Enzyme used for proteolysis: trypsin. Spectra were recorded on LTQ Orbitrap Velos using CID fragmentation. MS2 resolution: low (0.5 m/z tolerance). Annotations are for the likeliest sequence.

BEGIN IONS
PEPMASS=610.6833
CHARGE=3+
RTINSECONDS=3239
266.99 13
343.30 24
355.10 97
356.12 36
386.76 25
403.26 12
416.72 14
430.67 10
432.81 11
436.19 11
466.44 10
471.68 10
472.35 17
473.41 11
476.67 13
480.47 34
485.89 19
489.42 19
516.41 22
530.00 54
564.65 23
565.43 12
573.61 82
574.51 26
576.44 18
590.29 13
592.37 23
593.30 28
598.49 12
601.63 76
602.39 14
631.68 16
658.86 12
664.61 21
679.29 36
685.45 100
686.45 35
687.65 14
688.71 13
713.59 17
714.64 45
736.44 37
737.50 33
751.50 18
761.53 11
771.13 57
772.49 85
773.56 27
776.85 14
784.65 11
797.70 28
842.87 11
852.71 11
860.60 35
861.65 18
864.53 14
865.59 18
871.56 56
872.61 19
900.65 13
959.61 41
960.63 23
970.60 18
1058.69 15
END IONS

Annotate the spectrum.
[(473.41, "y5"), (685.45, "y7"), (343.30, "y7^2+"), (772.49, "y8"), (386.76, "y8^2+"), (871.56, "y9"), (970.60, "y10"), (485.89, "y10^2+"), (598.49, "b5"), (761.53, "b6"), (860.60, "b7"), (959.61, "b8"), (480.47, "b8^2+"), (1058.69, "b9"), (530.00, "b9^2+"), (573.61, "b10^2+"), (679.29, "b12^2+"), (842.87, "b16^2+"), (686.45, "y7 13C"), (773.56, "y8 13C"), (861.65, "b7 13C"), (872.61, "y9 13C"), (960.63, "b8 13C")]

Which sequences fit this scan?
LKLENYVVVSPDVGGIK [99%]

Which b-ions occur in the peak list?
b5, b6, b7, b8, b9, b10, b12 and b16.